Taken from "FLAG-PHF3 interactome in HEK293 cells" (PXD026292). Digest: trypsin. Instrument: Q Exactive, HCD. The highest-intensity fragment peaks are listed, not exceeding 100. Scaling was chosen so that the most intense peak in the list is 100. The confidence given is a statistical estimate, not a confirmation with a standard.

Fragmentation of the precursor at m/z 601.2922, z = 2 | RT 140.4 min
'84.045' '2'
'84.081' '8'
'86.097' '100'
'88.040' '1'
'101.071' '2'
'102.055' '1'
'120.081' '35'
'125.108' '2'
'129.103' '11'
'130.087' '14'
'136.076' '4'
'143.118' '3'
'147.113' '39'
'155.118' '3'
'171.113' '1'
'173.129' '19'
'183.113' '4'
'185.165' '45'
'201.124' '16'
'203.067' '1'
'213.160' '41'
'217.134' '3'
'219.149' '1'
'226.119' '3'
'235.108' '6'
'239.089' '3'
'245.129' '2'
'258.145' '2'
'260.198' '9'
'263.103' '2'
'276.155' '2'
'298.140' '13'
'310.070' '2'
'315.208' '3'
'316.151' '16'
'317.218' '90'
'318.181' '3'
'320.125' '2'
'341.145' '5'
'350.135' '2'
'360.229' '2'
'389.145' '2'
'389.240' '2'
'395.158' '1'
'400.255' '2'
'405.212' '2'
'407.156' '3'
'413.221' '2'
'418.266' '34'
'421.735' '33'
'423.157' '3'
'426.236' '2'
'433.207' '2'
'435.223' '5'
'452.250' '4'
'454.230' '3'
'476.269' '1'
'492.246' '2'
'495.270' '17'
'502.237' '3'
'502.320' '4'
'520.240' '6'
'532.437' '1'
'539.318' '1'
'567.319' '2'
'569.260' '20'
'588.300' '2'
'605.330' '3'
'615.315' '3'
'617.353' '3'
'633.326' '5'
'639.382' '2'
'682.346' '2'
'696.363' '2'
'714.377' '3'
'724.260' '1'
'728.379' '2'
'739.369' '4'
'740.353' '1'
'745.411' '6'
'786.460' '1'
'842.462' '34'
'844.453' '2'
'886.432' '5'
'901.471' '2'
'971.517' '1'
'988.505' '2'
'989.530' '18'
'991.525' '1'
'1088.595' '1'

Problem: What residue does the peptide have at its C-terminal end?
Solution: K, lysine.

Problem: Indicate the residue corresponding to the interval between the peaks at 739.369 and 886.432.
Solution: Delta = 147.063; match: phenylalanine (F) (residue mass 147.068).

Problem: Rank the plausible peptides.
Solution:
#1 LSDFGLC[+47.9847]TGLK (confidence 90%)

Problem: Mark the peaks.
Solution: {"K-NH3 immonium": 84.081, "L/I immonium": 86.097, "D immonium": 88.040, "F immonium": 120.081, "y1-H2O": 129.103, "y1-NH3": 130.087, "GL-CO internal": 143.118, "y1": 147.113, "GL internal": 171.113, "a2": 173.129, "b2-H2O": 183.113, "b2": 201.124, "SD internal": 203.067, "DF-CO internal": 235.108, "y2": 260.198, "DF internal": 263.103, "b3-H2O": 298.140, "C[+47.9847]TG internal": 310.070, "b3": 316.151, "y3": 317.218, "FGL internal": 318.181, "DFG internal": 320.125, "SDF internal": 350.135, "y4-H2O": 400.255, "SDFG internal": 407.156, "y4": 418.266, "GLC[+47.9847]T internal": 423.157, "DFGL internal": 433.207, "a5": 492.246, "b5": 520.240, "y5": 569.260, "a6": 605.330, "b6-H2O": 615.315, "b6": 633.326, "y6": 682.346, "y7": 739.369, "y8": 886.432}

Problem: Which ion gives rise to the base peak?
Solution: At m/z 86.097: L/I immonium, corresponding to the immonium ion of leucine or isoleucine.